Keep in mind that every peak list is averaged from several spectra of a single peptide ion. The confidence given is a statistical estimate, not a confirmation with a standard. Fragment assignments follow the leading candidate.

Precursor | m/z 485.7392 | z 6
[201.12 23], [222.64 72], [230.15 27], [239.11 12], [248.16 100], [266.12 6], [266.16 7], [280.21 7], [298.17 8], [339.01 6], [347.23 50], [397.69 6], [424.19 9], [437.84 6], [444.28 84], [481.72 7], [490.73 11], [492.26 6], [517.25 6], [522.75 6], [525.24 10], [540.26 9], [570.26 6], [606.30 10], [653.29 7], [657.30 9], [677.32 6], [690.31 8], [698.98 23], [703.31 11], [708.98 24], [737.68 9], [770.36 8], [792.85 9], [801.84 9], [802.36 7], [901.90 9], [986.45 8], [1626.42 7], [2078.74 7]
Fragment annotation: 248.16: y2 +TK, 347.23: y3 +V, 444.28: y4 +P, 222.64: y4++, 266.16: y5++ +S, 230.15: y2-H2O, 201.12: internal VT, 239.11: internal TH, 266.12: internal HQ, 298.17: internal PVT, 424.19: internal THQG
Proposed sequence: ADYEK[+162.0528]HKVYAC[+57.0215]EVTHQGLSSPVTK (35%); else ADYEKHK[+162.0528]VYAC[+57.0215]EVTHQGLSSPVTK (25%)

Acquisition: Fragmented using HCD.